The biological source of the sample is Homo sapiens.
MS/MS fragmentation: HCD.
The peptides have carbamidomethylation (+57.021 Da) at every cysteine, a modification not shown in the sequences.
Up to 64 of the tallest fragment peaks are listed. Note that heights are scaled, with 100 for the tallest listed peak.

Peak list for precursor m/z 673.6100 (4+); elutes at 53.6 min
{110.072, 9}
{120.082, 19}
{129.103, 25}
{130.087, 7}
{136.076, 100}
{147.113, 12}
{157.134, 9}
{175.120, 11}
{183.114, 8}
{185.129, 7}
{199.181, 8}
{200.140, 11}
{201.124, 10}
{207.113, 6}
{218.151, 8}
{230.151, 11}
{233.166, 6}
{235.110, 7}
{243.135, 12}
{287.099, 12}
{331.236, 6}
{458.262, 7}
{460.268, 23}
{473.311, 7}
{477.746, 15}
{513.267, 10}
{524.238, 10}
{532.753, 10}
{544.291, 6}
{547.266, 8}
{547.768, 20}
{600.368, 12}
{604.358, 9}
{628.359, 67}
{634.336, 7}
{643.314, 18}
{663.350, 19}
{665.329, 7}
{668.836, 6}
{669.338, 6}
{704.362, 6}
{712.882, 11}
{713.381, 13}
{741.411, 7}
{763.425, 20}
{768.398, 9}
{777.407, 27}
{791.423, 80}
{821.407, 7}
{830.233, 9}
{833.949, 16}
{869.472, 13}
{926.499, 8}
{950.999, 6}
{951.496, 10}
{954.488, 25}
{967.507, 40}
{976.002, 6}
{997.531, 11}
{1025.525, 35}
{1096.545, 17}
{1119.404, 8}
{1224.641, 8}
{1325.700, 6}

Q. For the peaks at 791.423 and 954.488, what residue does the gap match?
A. Observed difference: 163.065. Matching residue: tyrosine (Y). Residue mass: 163.063.

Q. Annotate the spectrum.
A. 147.113 = y(1); 218.151 = y(2); 331.236 = y(3); 473.311 = y(5); 741.411 = y(7); 967.507 = y(9); 1096.545 = y(10); 1224.641 = y(11); 1325.700 = y(12); 663.350 = y(12) 2+; 712.882 = y(13) 2+; 777.407 = y(14) 2+; 833.949 = y(15) 2+; 869.472 = y(16) 2+; 950.999 = y(17) 2+; 460.268 = b(4); 628.359 = b(6); 791.423 = b(7); 954.488 = b(8); 477.746 = b(8) 2+; 1025.525 = b(9); 513.267 = b(9) 2+; 634.336 = b(11) 2+; 976.002 = b(17) 2+; 129.103 = y(1)-H2O; 130.087 = y(1)-NH3; 200.140 = y(2)-H2O; 201.124 = y(2)-NH3; 768.398 = y(14)-H2O 2+; 600.368 = a(6); 763.425 = a(7); 997.531 = a(9); 157.134 = internal AI-CO; 185.129 = internal AI; 207.113 = internal AY-CO; 230.151 = internal TK; 235.110 = internal AY; 243.135 = internal IE; 458.262 = internal EVTK; 110.072 = imm(H); 120.082 = imm(F); 136.076 = imm(Y); 713.381 = y(13) 2+ isotope; 951.496 = y(17) 2+ isotope

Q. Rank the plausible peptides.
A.
1. RGVFPAYYAIEVTKEPEHMAALAK - almost certain, 99%

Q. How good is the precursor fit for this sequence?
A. The calculated m/z comes out at 673.6045, for an error of +8.1 ppm.

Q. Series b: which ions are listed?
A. b4, b6, b7, b8, b9, b11 and b17.

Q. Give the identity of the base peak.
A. You are looking at imm(Y) at m/z 136.076, which corresponds to the immonium ion of tyrosine.

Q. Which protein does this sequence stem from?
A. C-Jun-amino-terminal kinase-interacting protein 1 (MAPK8IP1, Q9UQF2), residues 536 to 559.